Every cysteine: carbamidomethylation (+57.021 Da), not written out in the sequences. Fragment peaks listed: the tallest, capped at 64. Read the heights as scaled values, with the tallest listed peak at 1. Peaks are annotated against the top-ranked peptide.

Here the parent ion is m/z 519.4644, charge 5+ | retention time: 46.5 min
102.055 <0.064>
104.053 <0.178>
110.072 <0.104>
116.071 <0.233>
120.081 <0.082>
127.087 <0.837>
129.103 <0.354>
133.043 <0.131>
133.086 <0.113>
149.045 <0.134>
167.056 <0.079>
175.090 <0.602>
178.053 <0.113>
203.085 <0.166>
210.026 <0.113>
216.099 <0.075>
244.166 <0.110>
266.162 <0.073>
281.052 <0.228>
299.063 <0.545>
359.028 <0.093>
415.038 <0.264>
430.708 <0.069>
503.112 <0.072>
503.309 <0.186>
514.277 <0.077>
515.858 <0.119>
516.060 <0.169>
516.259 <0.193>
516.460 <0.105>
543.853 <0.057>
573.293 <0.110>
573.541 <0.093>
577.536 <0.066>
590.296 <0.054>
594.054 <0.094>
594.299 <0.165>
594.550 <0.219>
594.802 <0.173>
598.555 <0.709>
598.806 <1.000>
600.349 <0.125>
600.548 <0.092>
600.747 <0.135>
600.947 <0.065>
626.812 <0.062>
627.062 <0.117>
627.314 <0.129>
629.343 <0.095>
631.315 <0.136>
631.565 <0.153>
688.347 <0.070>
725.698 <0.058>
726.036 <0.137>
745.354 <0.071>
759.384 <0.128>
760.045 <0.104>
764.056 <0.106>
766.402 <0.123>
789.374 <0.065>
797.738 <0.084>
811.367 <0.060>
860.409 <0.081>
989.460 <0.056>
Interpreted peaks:
175.090	a2
116.071	y1
516.259	parent-NH3 5+ M+1
104.053	imm(M)
516.060	parent-NH3 5+
203.085	b2
726.036	y18 3+
133.043	imm(C(cam))
766.402	y13 2+
515.858	parent-H2O 5+
244.166	y2
764.056	y19 3+
516.460	parent-NH3 5+ M+2
110.072	imm(H)
629.343	y5
797.738	y20 3+
120.081	imm(F)
860.409	y7
514.277	internal-TFHK
688.347	y17 3+
430.708	y7 2+
789.374	y6
102.055	imm(E)
989.460	y8
Ranked matches:
1) AMTNLRQCSTSKLLEACTFHKP (90%)
Modified residues: only the fixed ones
Formula: C109H181N33O34S3
Mass error: +9.4 ppm
Bond coverage: 11 of 21
From protein: Serotransferrin (TF, Q29443)
Position in protein: 683-704
Protein's organism: Bos taurus
Observed mass: 2592.286 Da
Stretches of unproven order: A1-M2, R6-S9, T10-L14, T18-H20

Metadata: Derived from Homo sapiens. The sample: genotype: wild type. There was no protease digestion in this experiment. Acquisition instrument: Orbitrap Exploris 480.